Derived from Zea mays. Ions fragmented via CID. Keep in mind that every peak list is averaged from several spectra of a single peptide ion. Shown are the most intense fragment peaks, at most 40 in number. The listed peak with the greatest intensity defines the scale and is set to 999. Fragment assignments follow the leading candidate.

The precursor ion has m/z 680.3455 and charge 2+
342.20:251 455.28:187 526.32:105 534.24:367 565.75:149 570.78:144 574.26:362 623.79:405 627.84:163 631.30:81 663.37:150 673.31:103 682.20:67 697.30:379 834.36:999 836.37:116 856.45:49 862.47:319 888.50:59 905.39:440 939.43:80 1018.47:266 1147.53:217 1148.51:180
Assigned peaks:
m/z 534.24: y_4
m/z 697.30: y_5
m/z 834.36: y_6
m/z 905.39: y_7
m/z 1018.47: y_8
m/z 1147.53: y_9
m/z 574.26: y_9²⁺
m/z 623.79: y_10²⁺
m/z 342.20: b_3
m/z 455.28: b_4
m/z 526.32: b_5
m/z 663.37: b_6
m/z 565.75: y_9-NH3²⁺
Peptide candidates:
#1 IVEIAHYNMNR (confidence 0.99)
Elemental formula: C59H94N18O17S; Explained intensity: 76%; Stretches of unproven order: N8-R11